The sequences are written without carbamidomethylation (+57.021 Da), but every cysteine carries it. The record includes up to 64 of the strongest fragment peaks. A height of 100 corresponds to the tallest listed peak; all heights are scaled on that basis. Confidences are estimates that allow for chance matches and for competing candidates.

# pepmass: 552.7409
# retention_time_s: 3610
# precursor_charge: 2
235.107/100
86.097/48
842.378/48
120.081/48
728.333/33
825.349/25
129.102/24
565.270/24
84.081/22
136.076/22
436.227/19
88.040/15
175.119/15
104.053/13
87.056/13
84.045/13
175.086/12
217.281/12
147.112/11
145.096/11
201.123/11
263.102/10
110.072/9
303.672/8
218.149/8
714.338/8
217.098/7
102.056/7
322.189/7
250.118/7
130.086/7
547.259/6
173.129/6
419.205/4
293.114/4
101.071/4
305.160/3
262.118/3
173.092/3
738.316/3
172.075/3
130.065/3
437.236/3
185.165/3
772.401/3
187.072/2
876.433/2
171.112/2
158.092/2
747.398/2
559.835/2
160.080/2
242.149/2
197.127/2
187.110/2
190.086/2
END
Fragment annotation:
y1	175.119
y2	322.189
y3	436.227
y4	565.270
y5	728.333
y6	842.378
b2	263.102
y1-NH3	158.092
y2-NH3	305.160
y3-NH3	419.205
y4-H2O	547.259
y6-NH3	825.349
a1	88.040
a2	235.107
internal FN	262.118
internal YE	293.114
immonium E-H2O	84.045
immonium N	87.056
immonium E	102.056
immonium F	120.081
immonium Y	136.076
Ranking: {"DFNYENFR": "very strong"}
Modifications: none; Monoisotopic mass: 1103.4672 Da; Bonds covered: 6 of 7; Organism: Streptococcus mutans; Residues whose order the peaks leave open: D1-F2

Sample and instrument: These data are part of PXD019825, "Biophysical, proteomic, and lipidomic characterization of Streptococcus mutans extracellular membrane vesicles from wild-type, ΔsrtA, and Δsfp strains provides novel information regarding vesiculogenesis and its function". Material from Streptococcus mutans serotype C was analysed. Digestion: trypsin. The measurements were made on Q Exactive HF.